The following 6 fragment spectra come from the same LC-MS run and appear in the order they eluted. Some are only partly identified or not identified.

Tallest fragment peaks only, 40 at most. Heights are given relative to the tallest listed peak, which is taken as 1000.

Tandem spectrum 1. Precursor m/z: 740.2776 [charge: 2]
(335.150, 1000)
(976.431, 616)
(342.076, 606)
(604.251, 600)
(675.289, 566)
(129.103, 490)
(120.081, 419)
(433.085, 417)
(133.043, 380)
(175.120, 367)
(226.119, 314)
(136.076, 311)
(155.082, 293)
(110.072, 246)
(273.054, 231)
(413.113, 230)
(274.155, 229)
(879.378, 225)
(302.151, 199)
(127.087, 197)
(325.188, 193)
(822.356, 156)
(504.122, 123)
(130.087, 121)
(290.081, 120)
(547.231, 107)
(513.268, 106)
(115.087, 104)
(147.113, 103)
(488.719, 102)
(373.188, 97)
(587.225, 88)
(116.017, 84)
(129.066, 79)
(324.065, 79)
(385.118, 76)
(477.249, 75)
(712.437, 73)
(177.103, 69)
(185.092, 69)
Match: C[+39.9949]EC[+57.0215]APGFAGPDC[+57.0215]R, 75%
Labelled peaks:
mz,ion
116.017,a1
120.081,F immonium
127.087,int(PG-CO)
129.066,int(AG)
133.043,C(cam) immonium
155.082,int(PG)
175.120,y1
226.119,int(APG)
273.054,b2
290.081,int(EC[+57.0215])
302.151,int(PGF)
335.150,y2
373.188,int(APGF)
433.085,b3
488.719,y9^2+
504.122,b4
547.231,y4
587.225,y5-NH3
604.251,y5
675.289,y6
822.356,y7
879.378,y8
976.431,y9

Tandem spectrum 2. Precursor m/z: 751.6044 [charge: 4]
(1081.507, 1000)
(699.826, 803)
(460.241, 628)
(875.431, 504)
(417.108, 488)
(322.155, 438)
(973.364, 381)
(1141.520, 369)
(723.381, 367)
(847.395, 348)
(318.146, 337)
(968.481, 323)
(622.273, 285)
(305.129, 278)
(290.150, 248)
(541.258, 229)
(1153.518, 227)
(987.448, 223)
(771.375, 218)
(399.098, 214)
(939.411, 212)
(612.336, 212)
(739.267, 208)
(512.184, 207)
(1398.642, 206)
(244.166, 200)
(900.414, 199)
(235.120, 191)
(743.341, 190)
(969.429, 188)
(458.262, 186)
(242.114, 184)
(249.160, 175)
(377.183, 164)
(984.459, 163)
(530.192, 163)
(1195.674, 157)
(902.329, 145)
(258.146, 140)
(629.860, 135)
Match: C[+39.9949]GDTIKIESPGYLTSPGYPHSYHPSEK, 35%
Labelled peaks:
mz,ion
235.120,int(PH)
242.114,int(SPG)
258.146,y2-H2O
290.150,y5-H2O^2+
318.146,int(PGY)
377.183,b7-H2O^2+
399.098,b4-H2O
417.108,b4
458.262,int(DTIK)
460.241,y4
512.184,b5-H2O
530.192,b5
541.258,y9^2+
622.273,int(PHSYH)
699.826,y12^2+
743.341,y13^2+
771.375,b7
847.395,y7
900.414,b8
969.429,b9-H2O
984.459,y8
987.448,b9
1081.507,y9
1141.520,b11
1398.642,y12

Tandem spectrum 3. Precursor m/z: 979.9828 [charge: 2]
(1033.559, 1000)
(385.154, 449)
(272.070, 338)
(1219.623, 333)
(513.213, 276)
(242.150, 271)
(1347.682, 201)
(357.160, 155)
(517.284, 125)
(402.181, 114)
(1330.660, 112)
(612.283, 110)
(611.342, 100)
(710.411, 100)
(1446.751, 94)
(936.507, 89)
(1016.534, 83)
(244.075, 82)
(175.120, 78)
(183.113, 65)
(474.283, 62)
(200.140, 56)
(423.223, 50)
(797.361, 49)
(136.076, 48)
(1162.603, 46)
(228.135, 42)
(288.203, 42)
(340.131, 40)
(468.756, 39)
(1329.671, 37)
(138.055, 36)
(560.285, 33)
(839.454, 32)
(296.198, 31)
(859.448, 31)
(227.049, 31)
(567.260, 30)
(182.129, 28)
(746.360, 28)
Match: C[+57.0215]Q[-17.0265]LQVQGEPPEVHWLR, 60%; or C[+57.0215]QLQ[-17.0265]VQGEPPEVHWLR, 10%
Localization is not certain.
Labelled peaks (best match):
mz,ion
175.120,y1
200.140,int(QV-CO)
228.135,int(QV)
242.150,int(LQ)
244.075,a2
272.070,b2
288.203,y2
357.160,a3
385.154,b3
423.223,int(PPEV)
474.283,y3
513.213,b4
517.284,y8^2+
560.285,int(PPEVH)
611.342,y4
612.283,b5
710.411,y5
746.360,int(PPEVHW)
797.361,b7
839.454,y6
936.507,y7
1016.534,y8-NH3
1033.559,y8
1162.603,y9
1219.623,y10
1329.671,y11-H2O
1330.660,y11-NH3
1347.682,y11
1446.751,y12

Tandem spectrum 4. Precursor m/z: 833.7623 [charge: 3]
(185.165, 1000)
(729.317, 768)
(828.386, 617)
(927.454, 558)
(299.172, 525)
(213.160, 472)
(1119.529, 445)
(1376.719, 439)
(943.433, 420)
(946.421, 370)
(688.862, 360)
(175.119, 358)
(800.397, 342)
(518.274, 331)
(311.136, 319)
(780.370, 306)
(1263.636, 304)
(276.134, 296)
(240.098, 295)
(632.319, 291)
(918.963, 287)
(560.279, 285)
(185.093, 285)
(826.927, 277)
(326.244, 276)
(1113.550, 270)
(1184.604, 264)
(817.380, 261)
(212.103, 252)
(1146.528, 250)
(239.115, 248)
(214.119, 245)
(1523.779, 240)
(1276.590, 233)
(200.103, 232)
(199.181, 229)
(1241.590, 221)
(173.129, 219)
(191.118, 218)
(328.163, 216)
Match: SPNIDQLASHSLLFQNAFAQQAV, 60%
Labelled peaks:
mz,ion
185.093,b2
299.172,y3-H2O
632.319,b12^2+
688.862,b13^2+
918.963,b17^2+
1263.636,b12
1376.719,b13
1523.779,b14

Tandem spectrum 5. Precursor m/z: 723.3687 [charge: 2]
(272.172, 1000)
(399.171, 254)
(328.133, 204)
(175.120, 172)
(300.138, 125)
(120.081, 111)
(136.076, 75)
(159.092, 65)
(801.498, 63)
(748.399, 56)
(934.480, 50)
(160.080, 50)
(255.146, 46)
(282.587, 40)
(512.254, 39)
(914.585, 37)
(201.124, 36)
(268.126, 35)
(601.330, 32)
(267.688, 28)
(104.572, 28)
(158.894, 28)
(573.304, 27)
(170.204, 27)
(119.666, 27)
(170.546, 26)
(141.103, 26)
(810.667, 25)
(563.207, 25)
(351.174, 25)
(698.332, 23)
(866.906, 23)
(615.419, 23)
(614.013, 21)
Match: C[+39.9949]AIALWFTLDPR, 70%
Labelled peaks:
mz,ion
120.081,F immonium
159.092,W immonium
175.120,y1
255.146,y2-NH3
272.172,y2
300.138,a3
328.133,b3
399.171,b4
512.254,b5
601.330,y5
698.332,b6
748.399,y6
934.480,y7

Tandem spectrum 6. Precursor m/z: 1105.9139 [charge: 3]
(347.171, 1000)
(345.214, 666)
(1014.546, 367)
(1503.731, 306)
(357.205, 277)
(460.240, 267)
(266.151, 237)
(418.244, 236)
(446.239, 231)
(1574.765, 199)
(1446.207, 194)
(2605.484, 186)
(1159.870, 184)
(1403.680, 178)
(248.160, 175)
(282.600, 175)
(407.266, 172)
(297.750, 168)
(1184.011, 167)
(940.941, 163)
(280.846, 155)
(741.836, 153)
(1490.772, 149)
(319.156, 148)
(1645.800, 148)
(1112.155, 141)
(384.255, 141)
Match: AQFVPLPVSVSVEFAVAATDC[+57.0215]IAK[+27.9949]EVVDPTK, 35%
Labelled peaks:
mz,ion
248.160,y2
345.214,y3
347.171,b3
407.266,int(VPLP)
418.244,a4
446.239,b4
460.240,y4
1014.546,y9
1503.731,y13
1574.765,y14
1645.800,y15

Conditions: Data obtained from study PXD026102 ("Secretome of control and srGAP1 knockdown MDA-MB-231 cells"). The biological material was derived from Homo sapiens. Proteins were proteolysed with trypsin. The mass spectrometer used for acquisition was Q Exactive HF.